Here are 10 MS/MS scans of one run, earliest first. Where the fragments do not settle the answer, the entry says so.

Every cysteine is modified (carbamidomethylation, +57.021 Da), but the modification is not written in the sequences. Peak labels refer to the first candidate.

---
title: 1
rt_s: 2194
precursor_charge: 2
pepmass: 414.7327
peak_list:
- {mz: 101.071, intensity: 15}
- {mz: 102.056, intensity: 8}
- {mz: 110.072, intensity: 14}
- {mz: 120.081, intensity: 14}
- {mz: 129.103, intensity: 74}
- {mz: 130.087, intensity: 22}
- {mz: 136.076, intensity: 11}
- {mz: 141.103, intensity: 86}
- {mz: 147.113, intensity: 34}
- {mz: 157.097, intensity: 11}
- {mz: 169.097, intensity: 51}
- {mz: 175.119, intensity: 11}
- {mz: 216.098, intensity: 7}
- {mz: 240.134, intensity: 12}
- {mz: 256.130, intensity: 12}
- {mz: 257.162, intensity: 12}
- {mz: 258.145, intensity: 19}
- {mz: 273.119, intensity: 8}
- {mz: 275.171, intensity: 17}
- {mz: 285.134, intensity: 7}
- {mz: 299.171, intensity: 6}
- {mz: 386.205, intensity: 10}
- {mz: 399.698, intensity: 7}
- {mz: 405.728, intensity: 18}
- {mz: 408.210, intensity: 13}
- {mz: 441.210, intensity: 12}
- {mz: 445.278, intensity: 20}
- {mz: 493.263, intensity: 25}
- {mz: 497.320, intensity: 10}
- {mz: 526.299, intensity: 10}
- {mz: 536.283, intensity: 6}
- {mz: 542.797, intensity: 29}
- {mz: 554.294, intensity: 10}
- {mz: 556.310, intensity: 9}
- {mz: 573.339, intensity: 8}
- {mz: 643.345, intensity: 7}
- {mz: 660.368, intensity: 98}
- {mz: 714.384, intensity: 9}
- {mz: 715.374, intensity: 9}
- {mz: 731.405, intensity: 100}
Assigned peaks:
- y7, 731.405
- y6, 660.368
- a2, 141.103
- y1-H2O, 129.103
- b2, 169.097
- y1, 147.113
- y1-NH3, 130.087
- y4, 445.278
- y2-NH3, 258.145
- parent-H2O²⁺, 405.728
- y2, 275.171
- Imm-Q, 101.071
- b5, 441.210
- b3, 256.130
- y2-H2O, 257.162
- a6, 526.299
- SQGL internal, 386.205
- b6, 554.294
- y5-NH3, 556.310
- y7-NH3, 714.384
- y5, 573.339
- SQG internal, 273.119
- y6-NH3, 643.345
- SQ internal, 216.098
- QGL internal, 299.171
- b6-H2O, 536.283
Likeliest peptide: PASQGLQK
Certainty: very high
Not ruled out: n/a
Formula: C35H61N11O12
Organism: Mus musculus

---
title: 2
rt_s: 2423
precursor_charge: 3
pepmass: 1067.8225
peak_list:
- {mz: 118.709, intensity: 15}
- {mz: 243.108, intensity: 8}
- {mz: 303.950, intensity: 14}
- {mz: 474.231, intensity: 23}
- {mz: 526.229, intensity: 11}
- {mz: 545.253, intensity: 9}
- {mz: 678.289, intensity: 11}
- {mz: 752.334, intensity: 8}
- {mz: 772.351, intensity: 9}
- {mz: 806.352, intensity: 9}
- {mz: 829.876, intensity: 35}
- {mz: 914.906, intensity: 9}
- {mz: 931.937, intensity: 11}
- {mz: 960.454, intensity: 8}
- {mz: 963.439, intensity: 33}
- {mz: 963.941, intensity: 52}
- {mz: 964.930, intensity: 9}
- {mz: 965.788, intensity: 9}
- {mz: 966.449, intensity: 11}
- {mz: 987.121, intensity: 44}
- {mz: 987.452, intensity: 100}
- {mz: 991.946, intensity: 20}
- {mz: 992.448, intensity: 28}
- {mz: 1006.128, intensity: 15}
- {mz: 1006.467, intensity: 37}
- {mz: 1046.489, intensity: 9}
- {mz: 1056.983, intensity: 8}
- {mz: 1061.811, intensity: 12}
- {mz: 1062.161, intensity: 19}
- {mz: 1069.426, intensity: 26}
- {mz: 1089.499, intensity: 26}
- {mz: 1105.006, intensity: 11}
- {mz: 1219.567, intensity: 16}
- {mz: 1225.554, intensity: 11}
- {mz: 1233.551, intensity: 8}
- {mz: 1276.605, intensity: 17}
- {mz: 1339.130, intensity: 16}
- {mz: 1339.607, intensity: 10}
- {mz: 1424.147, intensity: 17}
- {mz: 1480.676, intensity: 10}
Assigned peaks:
- y20²⁺ isotope, 963.941
- y33³⁺ isotope, 1006.467
- y17²⁺, 829.876
- y20²⁺, 963.439
- y21²⁺ isotope, 992.448
- y10, 1089.499
- y4, 474.231
- y21²⁺, 991.946
- parent-NH3³⁺, 1062.161
- b16, 1276.605
- b15, 1219.567
- y33³⁺, 1006.128
- parent-H2O³⁺, 1061.811
- b27-NH3²⁺, 1105.006
- y6, 678.289
- y27²⁺, 1225.554
- b7, 526.229
- y19²⁺, 914.906
- y7, 806.352
- b19²⁺, 772.351
- parent-CH4SO³⁺, 1046.489
- y10²⁺, 545.253
- b9, 752.334
- b26²⁺, 1056.983
- y12, 1233.551
- b4, 243.108
Likeliest peptide: GGAGP(+15.99)P(+15.99)GPEGGKGPAGPP(+15.99)GPP(+15.99)GASGSP(+15.99)GLQGM(+15.99)P(+15.99)GER
Certainty: very low
Not ruled out: GGAGPP(+15.99)GP(+15.99)EGGKGPAGPP(+15.99)GPP(+15.99)GASGSP(+15.99)GLQGM(+15.99)P(+15.99)GER, very low
The fragments leave the site open.

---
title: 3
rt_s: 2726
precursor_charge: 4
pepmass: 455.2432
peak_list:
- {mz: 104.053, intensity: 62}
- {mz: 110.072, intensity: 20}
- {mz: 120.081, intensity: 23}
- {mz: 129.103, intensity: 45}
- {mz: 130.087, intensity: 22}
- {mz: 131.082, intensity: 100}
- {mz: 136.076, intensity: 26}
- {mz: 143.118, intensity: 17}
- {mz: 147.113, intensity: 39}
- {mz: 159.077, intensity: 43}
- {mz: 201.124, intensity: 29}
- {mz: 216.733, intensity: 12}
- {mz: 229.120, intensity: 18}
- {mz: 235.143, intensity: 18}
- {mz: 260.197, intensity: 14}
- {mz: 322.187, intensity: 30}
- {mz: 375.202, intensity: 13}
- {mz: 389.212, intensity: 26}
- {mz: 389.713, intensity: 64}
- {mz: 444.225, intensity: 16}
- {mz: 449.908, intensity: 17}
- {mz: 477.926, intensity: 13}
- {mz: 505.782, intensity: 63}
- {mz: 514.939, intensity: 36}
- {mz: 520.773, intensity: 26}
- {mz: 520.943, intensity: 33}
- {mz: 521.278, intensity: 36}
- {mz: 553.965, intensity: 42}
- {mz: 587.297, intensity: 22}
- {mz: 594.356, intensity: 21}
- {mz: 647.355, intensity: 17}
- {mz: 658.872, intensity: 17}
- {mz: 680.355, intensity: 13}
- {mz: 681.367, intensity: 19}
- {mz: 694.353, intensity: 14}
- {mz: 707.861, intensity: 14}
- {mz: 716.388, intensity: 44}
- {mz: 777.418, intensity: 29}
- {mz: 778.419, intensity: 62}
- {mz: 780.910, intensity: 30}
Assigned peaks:
- a2, 131.082
- y1-H2O, 129.103
- y13²⁺, 716.388
- b2, 159.077
- y15³⁺, 553.965
- y1, 147.113
- y14³⁺ isotope, 521.278
- y14³⁺, 520.943
- y14²⁺, 780.910
- y1-NH3, 130.087
- y11²⁺, 594.356
- y12²⁺, 658.872
- y13³⁺, 477.926
Likeliest peptide: SAVEDEGLKGK(+42.05)LSEADK
Certainty: very low
Not ruled out: SAVEDEGLK(+42.05)GKLSEADK, very low
The fragments leave the site open.

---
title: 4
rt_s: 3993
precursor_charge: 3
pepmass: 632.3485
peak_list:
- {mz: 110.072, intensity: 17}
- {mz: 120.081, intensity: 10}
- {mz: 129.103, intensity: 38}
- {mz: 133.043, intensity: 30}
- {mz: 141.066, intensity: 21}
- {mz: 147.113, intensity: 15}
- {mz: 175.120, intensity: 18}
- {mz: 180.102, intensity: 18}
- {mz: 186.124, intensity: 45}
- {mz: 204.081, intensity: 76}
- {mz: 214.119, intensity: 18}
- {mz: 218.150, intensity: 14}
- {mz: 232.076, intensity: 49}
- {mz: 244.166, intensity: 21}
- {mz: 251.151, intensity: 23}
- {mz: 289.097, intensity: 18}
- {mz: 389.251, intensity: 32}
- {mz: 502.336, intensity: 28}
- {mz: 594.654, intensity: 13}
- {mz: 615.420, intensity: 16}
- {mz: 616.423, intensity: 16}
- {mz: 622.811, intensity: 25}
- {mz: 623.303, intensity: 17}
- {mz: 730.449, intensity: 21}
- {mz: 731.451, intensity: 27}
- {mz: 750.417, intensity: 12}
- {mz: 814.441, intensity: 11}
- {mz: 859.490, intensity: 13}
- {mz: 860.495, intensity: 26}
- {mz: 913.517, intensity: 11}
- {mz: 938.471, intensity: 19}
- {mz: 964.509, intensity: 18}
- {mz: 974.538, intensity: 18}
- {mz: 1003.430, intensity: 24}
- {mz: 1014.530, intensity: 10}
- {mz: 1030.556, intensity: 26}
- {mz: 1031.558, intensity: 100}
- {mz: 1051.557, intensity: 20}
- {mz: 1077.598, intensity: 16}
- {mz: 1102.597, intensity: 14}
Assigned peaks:
- y1-H2O, 129.103
- b2, 251.151
- b8-H2O, 964.509
- Imm-H, 110.072
- y1, 147.113
- y2, 218.150
- y15³⁺, 594.654
- y13-NH3²⁺, 750.417
- y8, 913.517
- y14-NH3²⁺, 814.441
Likeliest peptide: LHQQQPLHPEWAVLAK
Certainty: moderate
Not ruled out: n/a

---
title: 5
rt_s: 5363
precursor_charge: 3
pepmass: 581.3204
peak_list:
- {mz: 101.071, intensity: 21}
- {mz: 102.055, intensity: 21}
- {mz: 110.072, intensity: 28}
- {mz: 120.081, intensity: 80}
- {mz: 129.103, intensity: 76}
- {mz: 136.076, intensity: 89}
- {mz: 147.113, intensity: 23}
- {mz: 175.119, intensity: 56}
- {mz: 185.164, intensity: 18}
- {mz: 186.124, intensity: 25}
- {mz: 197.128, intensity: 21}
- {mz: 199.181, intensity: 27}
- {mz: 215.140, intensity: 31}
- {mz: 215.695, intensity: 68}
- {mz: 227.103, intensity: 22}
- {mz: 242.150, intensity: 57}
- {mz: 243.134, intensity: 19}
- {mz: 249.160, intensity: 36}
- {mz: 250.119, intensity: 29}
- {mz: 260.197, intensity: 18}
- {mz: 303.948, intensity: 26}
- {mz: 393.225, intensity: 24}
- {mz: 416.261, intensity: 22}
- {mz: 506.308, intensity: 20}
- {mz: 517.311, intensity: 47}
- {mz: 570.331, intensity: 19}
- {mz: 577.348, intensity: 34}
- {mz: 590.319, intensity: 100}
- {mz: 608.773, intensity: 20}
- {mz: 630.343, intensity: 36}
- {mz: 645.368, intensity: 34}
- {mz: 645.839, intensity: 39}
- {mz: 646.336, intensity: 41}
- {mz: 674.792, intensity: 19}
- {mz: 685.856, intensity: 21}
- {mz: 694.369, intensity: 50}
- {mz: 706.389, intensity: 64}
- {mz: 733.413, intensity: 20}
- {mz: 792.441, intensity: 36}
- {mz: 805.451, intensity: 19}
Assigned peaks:
- Imm-Y, 136.076
- Imm-F, 120.081
- y1, 175.119
- y4, 517.311
- y6, 792.441
- y5, 645.368
- b2, 186.124
- y3, 416.261
- Imm-Q, 101.071
- Imm-E, 102.055
Likeliest peptide: GKYSELVTAFQTLQR selected as M+1
Certainty: high
Not ruled out: n/a
Formula: C78H125N21O24
Organism: Mus musculus

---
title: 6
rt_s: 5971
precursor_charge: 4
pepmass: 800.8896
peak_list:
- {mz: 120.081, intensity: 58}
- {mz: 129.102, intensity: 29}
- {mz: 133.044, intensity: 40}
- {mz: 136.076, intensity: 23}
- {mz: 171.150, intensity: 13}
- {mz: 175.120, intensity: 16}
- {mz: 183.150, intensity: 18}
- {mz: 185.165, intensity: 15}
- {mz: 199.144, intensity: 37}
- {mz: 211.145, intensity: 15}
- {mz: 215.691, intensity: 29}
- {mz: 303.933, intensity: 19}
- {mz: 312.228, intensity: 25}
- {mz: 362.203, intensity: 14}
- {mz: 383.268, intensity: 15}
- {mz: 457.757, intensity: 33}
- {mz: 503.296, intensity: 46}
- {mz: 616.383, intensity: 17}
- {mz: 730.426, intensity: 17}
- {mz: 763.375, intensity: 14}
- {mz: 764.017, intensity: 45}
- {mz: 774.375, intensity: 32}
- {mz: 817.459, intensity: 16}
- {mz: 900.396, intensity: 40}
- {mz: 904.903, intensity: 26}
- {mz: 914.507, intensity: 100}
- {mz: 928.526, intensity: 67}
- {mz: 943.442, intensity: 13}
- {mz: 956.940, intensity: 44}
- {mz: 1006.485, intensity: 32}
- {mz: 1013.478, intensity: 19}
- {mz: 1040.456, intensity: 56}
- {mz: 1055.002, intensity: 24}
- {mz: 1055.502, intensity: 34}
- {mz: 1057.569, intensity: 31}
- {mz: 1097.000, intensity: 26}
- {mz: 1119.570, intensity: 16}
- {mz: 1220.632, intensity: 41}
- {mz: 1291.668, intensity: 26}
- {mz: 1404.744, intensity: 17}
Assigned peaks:
- y9, 914.507
- Imm-F, 120.081
- y5, 503.296
- b15²⁺, 956.940
- Imm-C(cam), 133.044
- b7, 900.396
- b17-NH3²⁺, 1055.502
- y9²⁺, 457.757
- b17-H2O²⁺, 1055.002
- Imm-Y, 136.076
- b16²⁺, 1013.478
- y7, 730.426
- y6, 616.383
- y1, 175.120
- y8, 817.459
Likeliest peptide: SKNYEFMW(+31.99)NPHLGYILTCPSNLGTGLR
Certainty: very low
Not ruled out: n/a

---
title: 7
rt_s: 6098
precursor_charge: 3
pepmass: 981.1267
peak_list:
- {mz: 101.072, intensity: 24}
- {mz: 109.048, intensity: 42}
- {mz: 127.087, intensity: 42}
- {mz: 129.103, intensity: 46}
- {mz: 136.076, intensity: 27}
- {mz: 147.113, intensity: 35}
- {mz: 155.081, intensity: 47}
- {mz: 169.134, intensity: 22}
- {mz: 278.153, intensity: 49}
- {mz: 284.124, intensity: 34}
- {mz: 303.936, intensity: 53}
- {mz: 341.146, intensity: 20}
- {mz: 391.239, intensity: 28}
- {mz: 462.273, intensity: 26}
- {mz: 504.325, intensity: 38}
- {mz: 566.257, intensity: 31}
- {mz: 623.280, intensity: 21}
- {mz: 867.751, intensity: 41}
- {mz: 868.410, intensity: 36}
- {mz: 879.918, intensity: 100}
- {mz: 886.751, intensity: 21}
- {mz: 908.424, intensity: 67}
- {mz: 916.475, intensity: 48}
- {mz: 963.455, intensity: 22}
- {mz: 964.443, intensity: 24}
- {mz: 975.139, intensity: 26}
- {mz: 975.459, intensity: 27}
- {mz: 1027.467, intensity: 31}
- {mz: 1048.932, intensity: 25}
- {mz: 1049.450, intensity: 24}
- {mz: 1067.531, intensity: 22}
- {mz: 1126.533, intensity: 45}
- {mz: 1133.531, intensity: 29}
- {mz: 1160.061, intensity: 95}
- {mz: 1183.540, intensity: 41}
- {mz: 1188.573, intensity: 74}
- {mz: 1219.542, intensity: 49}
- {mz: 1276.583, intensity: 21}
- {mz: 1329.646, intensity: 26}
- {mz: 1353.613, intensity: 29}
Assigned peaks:
- y15²⁺, 879.918
- y21²⁺, 1160.061
- y22²⁺, 1188.573
- y16²⁺, 908.424
- y2, 278.153
- b24²⁺, 1219.542
- b2, 155.081
- y1-H2O, 129.103
- b12, 1126.533
- a2, 127.087
- b13, 1183.540
- y4, 504.325
- y1, 147.113
- b3, 284.124
- b6, 566.257
- b11, 1027.467
- y3, 391.239
- parent-NH3³⁺, 975.459
- parent-H2O³⁺, 975.139
- y25²⁺, 1329.646
- b21²⁺, 1048.932
- Imm-Q, 101.072
- b7, 623.280
- b4, 341.146
Likeliest peptide: GPEGPQGPP(+15.99)GHVGP(+15.99)P(+15.99)GPDECEILDIIMK
Certainty: very low
Not ruled out: GPEGPQGPP(+15.99)GHVGPP(+15.99)GP(+15.99)DECEILDIIMK, very low
The fragments leave the site open.

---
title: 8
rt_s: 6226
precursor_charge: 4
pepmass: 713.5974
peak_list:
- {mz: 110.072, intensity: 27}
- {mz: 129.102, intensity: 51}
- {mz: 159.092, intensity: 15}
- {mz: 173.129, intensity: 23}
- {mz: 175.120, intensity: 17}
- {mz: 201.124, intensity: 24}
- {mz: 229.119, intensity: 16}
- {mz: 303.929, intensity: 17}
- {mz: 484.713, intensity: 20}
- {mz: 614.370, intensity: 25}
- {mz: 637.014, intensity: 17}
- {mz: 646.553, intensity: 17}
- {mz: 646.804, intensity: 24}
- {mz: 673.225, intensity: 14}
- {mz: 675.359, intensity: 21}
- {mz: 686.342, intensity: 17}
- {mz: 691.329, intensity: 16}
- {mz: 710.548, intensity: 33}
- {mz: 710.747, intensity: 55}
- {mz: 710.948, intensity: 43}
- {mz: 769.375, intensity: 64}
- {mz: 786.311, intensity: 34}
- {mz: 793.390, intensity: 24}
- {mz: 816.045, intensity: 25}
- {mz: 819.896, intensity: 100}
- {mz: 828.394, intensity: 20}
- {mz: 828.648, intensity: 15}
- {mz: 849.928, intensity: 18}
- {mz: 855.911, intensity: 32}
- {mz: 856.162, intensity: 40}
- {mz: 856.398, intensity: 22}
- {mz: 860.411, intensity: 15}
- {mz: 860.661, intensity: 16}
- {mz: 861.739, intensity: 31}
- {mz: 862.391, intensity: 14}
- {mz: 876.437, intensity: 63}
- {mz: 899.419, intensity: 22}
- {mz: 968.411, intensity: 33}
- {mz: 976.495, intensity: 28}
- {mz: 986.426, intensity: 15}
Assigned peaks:
- y14²⁺, 819.896
- y13²⁺, 769.375
- y15²⁺, 876.437
- b7, 786.311
- b9-H2O, 968.411
- y17²⁺, 976.495
- y1, 175.120
- y11²⁺, 691.329
- b9, 986.426
- b6, 673.225
Likeliest peptide: CPQGDDILSILTGVNYDVSNKDDRR selected as M+1
Certainty: high
Not ruled out: n/a
Formula: C118H192N36O44S
Organism: Mus musculus

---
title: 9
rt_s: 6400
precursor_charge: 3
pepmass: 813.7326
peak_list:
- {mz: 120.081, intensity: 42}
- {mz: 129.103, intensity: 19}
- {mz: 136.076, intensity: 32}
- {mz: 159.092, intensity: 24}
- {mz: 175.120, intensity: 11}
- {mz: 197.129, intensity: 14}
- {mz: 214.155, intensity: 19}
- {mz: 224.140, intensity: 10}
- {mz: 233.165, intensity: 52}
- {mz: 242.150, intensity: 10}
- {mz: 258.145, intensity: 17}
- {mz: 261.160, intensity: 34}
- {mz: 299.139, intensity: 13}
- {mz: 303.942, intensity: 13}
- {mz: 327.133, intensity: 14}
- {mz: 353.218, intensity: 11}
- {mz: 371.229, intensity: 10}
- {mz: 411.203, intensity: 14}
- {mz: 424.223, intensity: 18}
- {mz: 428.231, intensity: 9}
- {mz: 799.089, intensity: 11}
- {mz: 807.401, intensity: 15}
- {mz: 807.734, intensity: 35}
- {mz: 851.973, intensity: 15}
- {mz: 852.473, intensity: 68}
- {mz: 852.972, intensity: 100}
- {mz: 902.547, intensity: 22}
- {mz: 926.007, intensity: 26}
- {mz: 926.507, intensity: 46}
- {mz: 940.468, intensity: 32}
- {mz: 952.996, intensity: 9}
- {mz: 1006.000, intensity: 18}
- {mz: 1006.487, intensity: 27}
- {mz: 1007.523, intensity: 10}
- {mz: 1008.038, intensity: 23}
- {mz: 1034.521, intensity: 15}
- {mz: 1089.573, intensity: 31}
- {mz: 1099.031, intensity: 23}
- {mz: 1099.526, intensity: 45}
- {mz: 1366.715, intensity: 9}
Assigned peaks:
- y17²⁺ isotope, 1099.526
- Imm-F, 120.081
- parent-NH3³⁺, 807.734
- y15²⁺, 940.468
- Imm-W, 159.092
- y17²⁺, 1099.031
- a2, 214.155
- y16²⁺, 1006.000
- parent-H2O³⁺, 807.401
- b3-NH3, 411.203
- y1, 175.120
- b2, 242.150
- b2-H2O, 224.140
- b3, 428.231
Likeliest peptide: QLWMGLQNDRFDQFWAINR selected as M+1
Certainty: low
Not ruled out: n/a

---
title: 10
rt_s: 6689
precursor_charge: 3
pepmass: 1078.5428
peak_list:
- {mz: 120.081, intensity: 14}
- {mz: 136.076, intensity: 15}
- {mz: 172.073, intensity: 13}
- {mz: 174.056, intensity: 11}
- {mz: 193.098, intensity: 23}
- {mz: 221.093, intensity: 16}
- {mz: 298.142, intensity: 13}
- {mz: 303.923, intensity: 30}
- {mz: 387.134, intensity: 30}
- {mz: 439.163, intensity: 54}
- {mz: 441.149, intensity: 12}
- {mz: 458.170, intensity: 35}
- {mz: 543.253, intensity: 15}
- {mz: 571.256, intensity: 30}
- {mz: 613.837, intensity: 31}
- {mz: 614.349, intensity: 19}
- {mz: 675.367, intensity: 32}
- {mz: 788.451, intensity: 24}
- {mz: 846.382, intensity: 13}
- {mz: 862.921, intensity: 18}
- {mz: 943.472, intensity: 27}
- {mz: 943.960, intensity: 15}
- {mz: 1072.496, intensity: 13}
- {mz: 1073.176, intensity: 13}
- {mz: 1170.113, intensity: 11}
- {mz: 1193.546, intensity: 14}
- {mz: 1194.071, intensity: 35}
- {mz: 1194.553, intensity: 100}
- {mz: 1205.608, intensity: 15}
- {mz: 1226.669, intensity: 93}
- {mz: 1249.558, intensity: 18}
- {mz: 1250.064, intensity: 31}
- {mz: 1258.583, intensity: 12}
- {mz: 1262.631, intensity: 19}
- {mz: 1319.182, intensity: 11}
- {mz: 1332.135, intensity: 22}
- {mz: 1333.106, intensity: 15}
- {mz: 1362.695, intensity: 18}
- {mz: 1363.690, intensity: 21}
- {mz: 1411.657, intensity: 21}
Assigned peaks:
- y11, 1226.669
- b3, 439.163
- y6, 675.367
- y11²⁺, 613.837
- y7, 788.451
- a2, 193.098
- y23²⁺, 1262.631
- y25²⁺, 1362.695
- b2, 221.093
- Imm-Y, 136.076
- y24²⁺, 1319.182
Likeliest peptide: GYW(+31.99)ASLDASTQTTHELTIPNNLIGCIIGR
Certainty: low
Not ruled out: n/a

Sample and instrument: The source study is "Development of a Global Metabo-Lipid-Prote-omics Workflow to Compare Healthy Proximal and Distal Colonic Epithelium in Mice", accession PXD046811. In terms of species, the sample is from Mus musculus. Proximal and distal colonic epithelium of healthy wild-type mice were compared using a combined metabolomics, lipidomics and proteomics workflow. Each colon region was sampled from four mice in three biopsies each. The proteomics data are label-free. Recorded for this sample: genotype: wild type; health: healthy. Proteins were digested with trypsin. Which instrument and fragmentation? Q Exactive HF-X and HCD.